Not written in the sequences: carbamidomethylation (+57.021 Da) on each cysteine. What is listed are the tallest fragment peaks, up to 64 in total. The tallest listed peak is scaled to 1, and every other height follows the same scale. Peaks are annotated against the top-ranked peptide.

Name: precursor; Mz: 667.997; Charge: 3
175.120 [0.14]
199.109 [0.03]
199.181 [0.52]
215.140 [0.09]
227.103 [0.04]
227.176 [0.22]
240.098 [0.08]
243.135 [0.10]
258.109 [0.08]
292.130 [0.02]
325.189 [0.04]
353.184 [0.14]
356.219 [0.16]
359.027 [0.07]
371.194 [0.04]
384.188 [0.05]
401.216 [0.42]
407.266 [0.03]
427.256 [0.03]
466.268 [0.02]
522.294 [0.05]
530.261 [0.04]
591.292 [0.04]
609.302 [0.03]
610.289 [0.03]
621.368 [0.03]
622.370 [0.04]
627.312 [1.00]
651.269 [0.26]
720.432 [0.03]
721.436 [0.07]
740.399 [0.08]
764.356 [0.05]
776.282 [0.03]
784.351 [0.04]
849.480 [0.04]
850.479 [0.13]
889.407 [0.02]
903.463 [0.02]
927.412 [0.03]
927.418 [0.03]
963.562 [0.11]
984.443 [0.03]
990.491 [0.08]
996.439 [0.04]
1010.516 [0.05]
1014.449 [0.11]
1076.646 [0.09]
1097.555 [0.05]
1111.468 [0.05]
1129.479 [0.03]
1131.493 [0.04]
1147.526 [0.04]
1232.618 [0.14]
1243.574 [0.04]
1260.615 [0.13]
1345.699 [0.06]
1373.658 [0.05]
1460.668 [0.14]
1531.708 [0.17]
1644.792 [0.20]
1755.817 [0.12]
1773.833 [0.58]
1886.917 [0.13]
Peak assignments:
175.12  y1
401.22  y3
530.26  y4
627.31  y5
740.40  y6
903.46  y7
990.49  y8
1129.48  y9
227.18  b2
356.22  b3
384.19  y3-17
609.30  y5-18
610.29  y5-17
1111.47  y9-18
199.18  a2
199.11  PE-28 internal
215.14  IE-28 internal
227.10  PE internal
243.14  IE internal
292.13  AGY internal
371.19  ELAG internal
427.26  IELA internal
Sequence: IIELAGYLDSYIPEPER with an aluminium ion in place of three protons (+23.958 Da); the site is not settled (high)

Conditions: This sample is of Enterobacter cloacae origin. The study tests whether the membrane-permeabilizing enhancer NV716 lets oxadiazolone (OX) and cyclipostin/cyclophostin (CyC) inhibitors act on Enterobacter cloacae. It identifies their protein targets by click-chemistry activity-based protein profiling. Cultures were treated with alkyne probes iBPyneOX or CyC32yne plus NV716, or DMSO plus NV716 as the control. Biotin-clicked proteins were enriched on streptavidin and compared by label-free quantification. The proteins were cleaved with trypsin. Measurements were performed with Q Exactive Plus as the instrument. Peaks come from MaxQuant's processed lists, in which most multiply charged fragments are given as 1+.